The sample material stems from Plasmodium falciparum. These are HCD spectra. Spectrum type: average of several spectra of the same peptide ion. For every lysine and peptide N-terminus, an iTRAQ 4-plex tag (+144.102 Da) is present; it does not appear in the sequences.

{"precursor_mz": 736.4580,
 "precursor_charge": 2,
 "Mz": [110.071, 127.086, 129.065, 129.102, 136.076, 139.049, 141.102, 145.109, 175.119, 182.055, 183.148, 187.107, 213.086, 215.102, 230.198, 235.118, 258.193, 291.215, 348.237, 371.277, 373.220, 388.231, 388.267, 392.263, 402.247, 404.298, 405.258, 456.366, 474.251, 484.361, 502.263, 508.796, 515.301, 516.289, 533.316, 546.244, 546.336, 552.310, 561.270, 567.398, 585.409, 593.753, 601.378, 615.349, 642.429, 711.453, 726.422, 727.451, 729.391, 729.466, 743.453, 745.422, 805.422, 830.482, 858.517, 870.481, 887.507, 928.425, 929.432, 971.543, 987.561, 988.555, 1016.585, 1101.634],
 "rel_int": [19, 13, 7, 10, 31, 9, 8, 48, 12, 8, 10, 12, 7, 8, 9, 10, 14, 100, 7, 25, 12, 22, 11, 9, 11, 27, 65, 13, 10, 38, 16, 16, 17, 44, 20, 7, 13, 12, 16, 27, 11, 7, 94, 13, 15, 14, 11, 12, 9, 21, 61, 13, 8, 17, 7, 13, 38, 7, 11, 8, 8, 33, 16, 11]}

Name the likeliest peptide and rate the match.
ILLTGSPIQNK
Confidence: confident

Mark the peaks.
whole tag (145.109) | a1 (230.198) | b1 (258.193) | y1 (291.215) | b2 (371.277) | y2-NH3 (388.231) | y2 (405.258) | a3 (456.366) | b3 (484.361) | y3-H2O (515.301) | y3-NH3 (516.289) | y3 (533.316) | b4-H2O (567.398) | b4 (585.409) | b5 (642.429) | b6-H2O (711.453) | y5-NH3 (726.422) | precursor-H2O(2+) (727.451) | b6 (729.466) | y5 (743.453) | y6 (830.482) | y7-NH3 (870.481) | y7 (887.507) | y8 (988.555) | y9 (1101.634)